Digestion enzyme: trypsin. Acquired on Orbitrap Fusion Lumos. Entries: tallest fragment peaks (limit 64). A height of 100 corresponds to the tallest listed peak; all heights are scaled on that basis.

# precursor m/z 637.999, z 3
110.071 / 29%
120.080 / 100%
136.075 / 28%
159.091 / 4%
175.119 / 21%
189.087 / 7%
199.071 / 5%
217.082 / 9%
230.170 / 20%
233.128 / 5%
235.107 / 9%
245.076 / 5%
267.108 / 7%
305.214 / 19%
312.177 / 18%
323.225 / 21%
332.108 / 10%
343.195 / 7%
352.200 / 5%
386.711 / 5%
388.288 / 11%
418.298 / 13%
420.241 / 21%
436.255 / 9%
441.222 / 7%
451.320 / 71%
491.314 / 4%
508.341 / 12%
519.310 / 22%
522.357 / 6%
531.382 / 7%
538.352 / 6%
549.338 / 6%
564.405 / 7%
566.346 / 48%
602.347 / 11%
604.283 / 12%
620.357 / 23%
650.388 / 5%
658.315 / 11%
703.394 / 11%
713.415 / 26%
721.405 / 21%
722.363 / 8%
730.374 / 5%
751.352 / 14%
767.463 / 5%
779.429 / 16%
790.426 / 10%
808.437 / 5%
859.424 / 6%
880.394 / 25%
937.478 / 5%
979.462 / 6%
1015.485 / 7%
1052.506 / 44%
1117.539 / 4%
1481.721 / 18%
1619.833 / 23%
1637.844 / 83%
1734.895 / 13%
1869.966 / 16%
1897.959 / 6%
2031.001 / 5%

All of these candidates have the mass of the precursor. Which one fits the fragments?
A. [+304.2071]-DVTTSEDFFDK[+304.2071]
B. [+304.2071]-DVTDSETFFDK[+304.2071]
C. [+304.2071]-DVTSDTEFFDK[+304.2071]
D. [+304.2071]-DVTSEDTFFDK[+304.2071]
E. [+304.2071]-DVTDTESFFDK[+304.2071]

A. Matching the b and y ions to the spectrum gives 10 for A, 7 for B, 7 for C, 7 for D and 7 for E.

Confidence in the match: firm
Labelled peaks: 120.08 = Imm-F | 189.09 = internal-TS | 199.07 = internal-SE-H2O | 217.08 = internal-SE | 245.08 = internal-ED | 305.21 = tag ion | 332.11 = internal-SED | 420.24 = b1 | 451.32 = y1 | 491.31 = a2 | 519.31 = b2 | 566.35 = y2 | 602.35 = b3-H2O | 620.36 = b3 | 703.39 = b4-H2O | 713.42 = y3 | 721.41 = b4 | 790.43 = b5-H2O | 808.44 = b5 | 937.48 = b6 | 1052.51 = b7